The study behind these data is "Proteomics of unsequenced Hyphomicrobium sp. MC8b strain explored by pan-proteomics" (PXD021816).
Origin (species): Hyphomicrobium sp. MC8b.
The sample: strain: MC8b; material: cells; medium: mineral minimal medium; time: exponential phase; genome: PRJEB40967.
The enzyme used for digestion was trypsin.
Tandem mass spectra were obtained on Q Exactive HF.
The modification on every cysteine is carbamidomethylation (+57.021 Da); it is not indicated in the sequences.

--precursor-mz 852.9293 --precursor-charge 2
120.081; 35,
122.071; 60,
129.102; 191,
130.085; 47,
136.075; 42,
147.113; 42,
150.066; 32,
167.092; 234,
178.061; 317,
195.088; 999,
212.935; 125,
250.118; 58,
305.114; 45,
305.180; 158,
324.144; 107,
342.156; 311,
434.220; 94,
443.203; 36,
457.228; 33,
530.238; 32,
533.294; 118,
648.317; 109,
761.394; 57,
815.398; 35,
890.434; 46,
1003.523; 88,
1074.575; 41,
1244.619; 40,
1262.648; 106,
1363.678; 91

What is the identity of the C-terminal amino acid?
Residue: lysine (K).

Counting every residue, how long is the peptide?
Length: 16 residues.

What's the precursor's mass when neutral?
With 1.00728 as the proton mass, (m/z − 1.00728) × 2 = 1703.844 Da.

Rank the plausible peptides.
GHFTSTAIELDVEGTK [very high]

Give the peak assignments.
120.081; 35 imm F,
122.071; 60 unknown,
129.102; 191 y1-H2O,
130.085; 47 y1-NH3,
136.075; 42 unknown,
147.113; 42 y1,
150.066; 32 unknown,
167.092; 234 a2,
178.061; 317 unknown,
195.088; 999 b2,
212.935; 125 unknown,
250.118; 58 unknown,
305.114; 45 unknown,
305.180; 158 y3,
324.144; 107 b3-H2O,
342.156; 311 b3,
434.220; 94 y4,
443.203; 36 b4,
457.228; 33 int ELDV,
530.238; 32 b5,
533.294; 118 y5,
648.317; 109 y6,
761.394; 57 y7,
815.398; 35 b8,
890.434; 46 y8,
1003.523; 88 y9,
1074.575; 41 y10,
1244.619; 40 y12-H2O,
1262.648; 106 y12,
1363.678; 91 y13